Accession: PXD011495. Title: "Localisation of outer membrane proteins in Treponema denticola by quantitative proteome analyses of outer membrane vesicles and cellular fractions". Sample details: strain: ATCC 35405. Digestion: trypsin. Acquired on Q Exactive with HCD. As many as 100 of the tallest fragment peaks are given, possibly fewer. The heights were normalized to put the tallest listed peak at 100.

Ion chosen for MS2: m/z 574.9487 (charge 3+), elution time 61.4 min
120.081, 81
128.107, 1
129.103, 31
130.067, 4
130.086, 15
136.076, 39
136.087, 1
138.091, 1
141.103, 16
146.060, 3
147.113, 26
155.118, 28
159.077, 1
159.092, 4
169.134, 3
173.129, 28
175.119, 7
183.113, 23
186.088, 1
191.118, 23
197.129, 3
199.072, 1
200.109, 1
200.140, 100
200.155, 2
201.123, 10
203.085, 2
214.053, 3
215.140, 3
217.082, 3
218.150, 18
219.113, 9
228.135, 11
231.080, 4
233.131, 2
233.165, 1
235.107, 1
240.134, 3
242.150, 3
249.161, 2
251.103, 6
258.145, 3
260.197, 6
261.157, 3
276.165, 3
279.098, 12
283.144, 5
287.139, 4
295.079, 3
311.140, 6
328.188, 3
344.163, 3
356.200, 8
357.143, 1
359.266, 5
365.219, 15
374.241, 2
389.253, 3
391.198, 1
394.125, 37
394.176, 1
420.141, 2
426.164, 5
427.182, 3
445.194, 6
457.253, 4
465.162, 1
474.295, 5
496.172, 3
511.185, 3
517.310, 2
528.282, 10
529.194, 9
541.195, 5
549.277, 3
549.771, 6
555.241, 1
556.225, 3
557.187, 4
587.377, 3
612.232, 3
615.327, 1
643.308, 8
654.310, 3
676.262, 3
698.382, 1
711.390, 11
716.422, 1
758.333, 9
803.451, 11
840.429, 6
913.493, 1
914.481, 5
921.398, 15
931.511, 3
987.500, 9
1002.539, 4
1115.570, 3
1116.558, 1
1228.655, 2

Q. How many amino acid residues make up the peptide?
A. The peptide is 14 residues long.

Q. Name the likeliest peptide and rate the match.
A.
- SLM[+15.9949]M[+15.9949]LQFEHGQITR (confidence 99%)

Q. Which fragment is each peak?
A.
175.119 y1
276.165 y2
389.253 y3
517.310 y4
711.390 y6
356.200 y6++
840.429 y7
987.500 y8
1115.570 y9
1228.655 y10
201.123 b2
549.277 y9-H2O++
549.771 y9-NH3++
183.113 b2-H2O
173.129 a2
120.081 immonium F
Another precursor seems to contribute: NIYDDYFAK/2 at m/z 574.77, with y1 147.113, y2 218.150, b2 228.135, y3 365.219, b3 391.198, y4 528.282, y5 643.308, y6 758.333, y7 921.398